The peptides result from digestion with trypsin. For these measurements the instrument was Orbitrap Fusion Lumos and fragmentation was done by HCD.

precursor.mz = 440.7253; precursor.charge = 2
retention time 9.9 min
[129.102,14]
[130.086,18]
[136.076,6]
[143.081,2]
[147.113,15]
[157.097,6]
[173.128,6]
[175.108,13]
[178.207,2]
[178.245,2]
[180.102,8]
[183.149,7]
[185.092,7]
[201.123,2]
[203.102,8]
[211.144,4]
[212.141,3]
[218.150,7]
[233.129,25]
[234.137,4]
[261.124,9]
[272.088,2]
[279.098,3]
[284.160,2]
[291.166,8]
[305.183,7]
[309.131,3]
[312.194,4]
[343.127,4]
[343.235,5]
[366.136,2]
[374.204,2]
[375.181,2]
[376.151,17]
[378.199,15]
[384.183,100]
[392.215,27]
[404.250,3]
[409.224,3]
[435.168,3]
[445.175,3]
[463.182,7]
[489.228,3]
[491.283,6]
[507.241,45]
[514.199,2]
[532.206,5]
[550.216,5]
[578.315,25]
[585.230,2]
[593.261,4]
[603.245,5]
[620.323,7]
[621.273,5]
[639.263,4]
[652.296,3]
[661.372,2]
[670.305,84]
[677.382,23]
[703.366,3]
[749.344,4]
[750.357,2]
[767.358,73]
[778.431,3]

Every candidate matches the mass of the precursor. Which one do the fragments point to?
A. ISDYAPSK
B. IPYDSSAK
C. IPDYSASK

Choice B (IPYDSSAK).

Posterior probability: 0.99
Peak annotations: 147.113 -> y1+, 218.150 -> y2+, 305.183 -> y3+, 392.215 -> y4+, 507.241 -> y5+, 670.305 -> y6+, 767.358 -> y7+, 384.183 -> y7++, 211.144 -> b2+, 374.204 -> b3+, 489.228 -> b4+, 129.102 -> y1-H2O+, 130.086 -> y1-NH3+, 201.123 -> y2-NH3+, 652.296 -> y6-H2O+, 749.344 -> y7-H2O+, 183.149 -> a2+, 233.129 -> internal PY-CO, 261.124 -> internal PY, 279.098 -> internal YD, 376.151 -> internal PYD, 463.182 -> internal PYDS, 550.216 -> internal PYDSS, 136.076 -> imm(Y)
Apparently also in the isolation window: TTVSISGSK, charge 2, m/z 440.24; its peaks: 203.102 -> b2+, 291.166 -> y3+, 378.199 -> y4+, 491.283 -> y5+, 578.315 -> y6+, 677.382 -> y7+, 778.431 -> y8+